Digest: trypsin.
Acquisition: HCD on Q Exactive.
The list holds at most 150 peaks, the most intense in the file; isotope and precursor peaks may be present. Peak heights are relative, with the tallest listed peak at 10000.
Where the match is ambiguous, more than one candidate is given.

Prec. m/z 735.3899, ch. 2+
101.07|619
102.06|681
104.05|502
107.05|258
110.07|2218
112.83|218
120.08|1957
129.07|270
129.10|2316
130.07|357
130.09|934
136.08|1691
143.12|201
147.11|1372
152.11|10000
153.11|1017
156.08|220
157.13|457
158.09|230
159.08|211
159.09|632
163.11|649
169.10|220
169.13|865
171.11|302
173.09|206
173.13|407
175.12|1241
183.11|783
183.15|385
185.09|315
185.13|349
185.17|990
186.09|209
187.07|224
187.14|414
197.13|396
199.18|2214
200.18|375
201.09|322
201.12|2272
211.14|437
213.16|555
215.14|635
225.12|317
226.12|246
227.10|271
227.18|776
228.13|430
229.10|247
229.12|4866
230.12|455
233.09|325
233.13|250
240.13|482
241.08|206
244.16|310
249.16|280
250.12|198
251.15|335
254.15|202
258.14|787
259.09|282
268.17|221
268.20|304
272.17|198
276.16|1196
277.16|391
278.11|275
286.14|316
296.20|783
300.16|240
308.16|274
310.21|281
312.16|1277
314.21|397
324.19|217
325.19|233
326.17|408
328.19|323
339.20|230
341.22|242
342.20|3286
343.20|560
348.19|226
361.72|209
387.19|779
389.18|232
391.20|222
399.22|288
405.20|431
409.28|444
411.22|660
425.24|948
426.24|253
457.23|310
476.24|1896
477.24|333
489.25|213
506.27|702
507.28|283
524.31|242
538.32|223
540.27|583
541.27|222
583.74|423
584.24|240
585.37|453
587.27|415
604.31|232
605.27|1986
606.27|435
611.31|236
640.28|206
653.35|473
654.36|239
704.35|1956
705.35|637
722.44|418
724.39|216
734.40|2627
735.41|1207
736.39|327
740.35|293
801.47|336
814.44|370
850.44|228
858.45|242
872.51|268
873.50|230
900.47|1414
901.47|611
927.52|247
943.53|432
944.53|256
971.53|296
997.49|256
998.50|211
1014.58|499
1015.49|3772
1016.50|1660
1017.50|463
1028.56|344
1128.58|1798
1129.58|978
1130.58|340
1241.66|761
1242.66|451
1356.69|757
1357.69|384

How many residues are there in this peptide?
12 residues in total.

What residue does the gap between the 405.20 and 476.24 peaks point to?
With a residue mass of 71.04, alanine (A) matches the gap of 71.04.

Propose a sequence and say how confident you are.
* IDLLDK[Crotonyl]VEAEEK, probability 99%

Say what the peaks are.
b2 229.12
y8 1015.49
b3 342.20
y1-H2O 129.10
a2 201.12
y5 605.27
y6 704.35
y4 476.24
y9 1128.58
y8 isotope 1016.50
y7 900.47
y1 147.11
y2 276.16
y9 isotope 1129.58
internal-LDK[Crotonyl] 425.24
y1-NH3 130.09
y2-H2O 258.14
y3-H2O 387.19
y10 1241.66
y11 1356.69
imm E 102.06
internal-DK[Crotonyl]V 411.22
y6 isotope 705.35
y7 isotope 901.47
internal-DK[Crotonyl]VE 540.27
b3 isotope 343.20
y8 2nd isotope 1017.50
b2 isotope 230.12
y10 isotope 1242.66
y5 isotope 606.27
y3 405.20
y5-H2O 587.27
a3 314.21
y2 isotope 277.16
y11 isotope 1357.69
y9 2nd isotope 1130.58
y4 isotope 477.24
internal-DLLD 457.23
y8-H2O 997.49
internal-LDK[Crotonyl] isotope 426.24
internal-LDK[Crotonyl]V 524.31
internal-VEA 300.16
internal-LLDK[Crotonyl] 538.32
internal-DK[Crotonyl]VE isotope 541.27
b3-H2O 324.19
y8-H2O isotope 998.50